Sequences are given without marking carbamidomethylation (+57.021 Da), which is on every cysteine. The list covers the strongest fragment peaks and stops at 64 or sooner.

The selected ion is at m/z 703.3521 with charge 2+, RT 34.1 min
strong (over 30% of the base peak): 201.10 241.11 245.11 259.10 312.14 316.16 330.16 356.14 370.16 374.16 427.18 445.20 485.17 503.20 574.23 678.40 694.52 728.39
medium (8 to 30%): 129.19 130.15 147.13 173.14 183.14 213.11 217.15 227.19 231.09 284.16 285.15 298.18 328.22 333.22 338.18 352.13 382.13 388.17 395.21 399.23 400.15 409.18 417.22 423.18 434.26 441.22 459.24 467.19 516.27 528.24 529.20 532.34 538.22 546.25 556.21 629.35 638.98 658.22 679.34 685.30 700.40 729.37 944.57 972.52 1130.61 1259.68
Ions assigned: 728.39 (b6), 678.40 (y6), 503.20 (y9²⁺), 694.52 (prec-H2O²⁺), 516.27 (b4), 434.26 (y4), 147.13 (y1), 333.22 (y3), 129.19 (y1-H2O), 1259.68 (b11), 629.35 (b5), 729.37 (b6 13C), 679.34 (y6 13C), 638.98 (y11²⁺), 972.52 (b8), 417.22 (y4-NH3), 1130.61 (b10)
Assignment: ERDDLVPFTGEK [0.98]
Share of listed intensity explained: 27% | Cleavages seen: 9 of 11 | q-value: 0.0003

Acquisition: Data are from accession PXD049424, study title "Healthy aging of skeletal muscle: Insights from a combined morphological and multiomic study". Material from Homo sapiens was analysed. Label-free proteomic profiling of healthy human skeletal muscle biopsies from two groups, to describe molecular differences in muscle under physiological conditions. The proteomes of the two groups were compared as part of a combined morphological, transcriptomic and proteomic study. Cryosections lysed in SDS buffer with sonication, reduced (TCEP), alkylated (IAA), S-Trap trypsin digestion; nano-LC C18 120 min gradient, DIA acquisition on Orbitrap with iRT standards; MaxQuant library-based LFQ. Recorded for this sample: material: skeletal muscle biopsy; clinical group: healthy (no neuromuscular disorder); extract: whole tissue protein lysate, tryptic digest. The protease used was trypsin. Acquired on Orbitrap Fusion Lumos with HCD. Fragment m/z values are accurate only to about 0.5.